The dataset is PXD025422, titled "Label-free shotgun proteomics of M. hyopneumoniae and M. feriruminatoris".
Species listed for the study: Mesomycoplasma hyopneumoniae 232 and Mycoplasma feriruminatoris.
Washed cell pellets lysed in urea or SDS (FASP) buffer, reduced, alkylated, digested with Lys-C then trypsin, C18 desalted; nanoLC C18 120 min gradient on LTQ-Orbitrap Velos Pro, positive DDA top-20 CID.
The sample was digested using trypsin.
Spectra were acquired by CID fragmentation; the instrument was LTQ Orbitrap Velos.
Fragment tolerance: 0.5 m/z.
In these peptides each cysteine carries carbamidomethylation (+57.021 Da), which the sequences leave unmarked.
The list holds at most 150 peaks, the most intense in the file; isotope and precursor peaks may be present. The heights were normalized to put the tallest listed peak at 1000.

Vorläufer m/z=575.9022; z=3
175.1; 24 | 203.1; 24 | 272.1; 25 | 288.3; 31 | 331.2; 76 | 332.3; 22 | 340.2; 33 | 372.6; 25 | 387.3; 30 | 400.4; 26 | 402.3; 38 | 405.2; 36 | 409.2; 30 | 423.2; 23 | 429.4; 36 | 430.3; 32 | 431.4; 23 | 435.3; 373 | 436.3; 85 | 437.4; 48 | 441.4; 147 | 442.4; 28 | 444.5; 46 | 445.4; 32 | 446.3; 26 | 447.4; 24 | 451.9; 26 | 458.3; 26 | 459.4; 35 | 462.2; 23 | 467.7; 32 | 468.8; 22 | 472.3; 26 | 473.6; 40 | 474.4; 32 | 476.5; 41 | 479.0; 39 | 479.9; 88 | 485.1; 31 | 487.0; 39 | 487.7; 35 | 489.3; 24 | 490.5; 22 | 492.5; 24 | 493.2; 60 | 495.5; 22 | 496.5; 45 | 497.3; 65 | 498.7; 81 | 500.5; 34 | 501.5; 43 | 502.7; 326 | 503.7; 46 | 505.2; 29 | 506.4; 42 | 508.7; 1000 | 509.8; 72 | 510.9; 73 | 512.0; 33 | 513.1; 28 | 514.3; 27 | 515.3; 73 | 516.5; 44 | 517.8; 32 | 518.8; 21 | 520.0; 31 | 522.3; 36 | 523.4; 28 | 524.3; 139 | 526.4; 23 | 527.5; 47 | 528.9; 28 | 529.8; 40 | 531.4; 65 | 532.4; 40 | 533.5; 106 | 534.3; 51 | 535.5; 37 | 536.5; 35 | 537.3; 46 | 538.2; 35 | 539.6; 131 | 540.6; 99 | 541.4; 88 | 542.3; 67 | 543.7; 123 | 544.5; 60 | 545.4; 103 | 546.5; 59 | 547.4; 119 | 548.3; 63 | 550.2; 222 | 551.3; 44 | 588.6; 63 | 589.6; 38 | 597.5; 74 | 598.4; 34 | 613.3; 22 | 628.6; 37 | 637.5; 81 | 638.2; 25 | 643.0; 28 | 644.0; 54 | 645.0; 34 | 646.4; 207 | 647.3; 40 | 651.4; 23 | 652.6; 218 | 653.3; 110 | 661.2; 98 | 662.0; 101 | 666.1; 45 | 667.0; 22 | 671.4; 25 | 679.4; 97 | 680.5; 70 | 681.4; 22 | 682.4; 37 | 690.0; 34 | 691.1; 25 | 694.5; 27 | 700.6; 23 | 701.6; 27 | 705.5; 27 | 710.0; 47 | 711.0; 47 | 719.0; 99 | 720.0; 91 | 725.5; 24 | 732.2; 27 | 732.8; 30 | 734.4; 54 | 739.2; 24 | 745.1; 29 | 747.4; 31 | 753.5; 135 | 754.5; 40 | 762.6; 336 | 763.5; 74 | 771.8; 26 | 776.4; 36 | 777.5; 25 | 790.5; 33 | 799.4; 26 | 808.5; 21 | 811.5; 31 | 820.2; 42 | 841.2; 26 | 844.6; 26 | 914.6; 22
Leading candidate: SDSDQIFSEEDFIR, carrying a calcium ion in place of two protons (+37.947 Da) at an undetermined site
ID confidence: good, 90%
Source protein: PB1 domain-containing protein (mhp683, Q5ZZM4); Taxon: Mesomycoplasma hyopneumoniae; Precursor neutral mass: 1724.685 Da
Ion assignments: [(288.3, "y2"), (405.2, "b4"), (435.3, "y3"), (436.3, "y3 13C"), (524.3, "b9^2"), (550.2, "y4"), (551.3, "y4 13C"), (637.5, "b11-18^2"), (646.4, "b6 or b11^2"), (679.4, "y5"), (719.0, "y11^2"), (753.5, "y12-18^2"), (762.6, "y12^2")]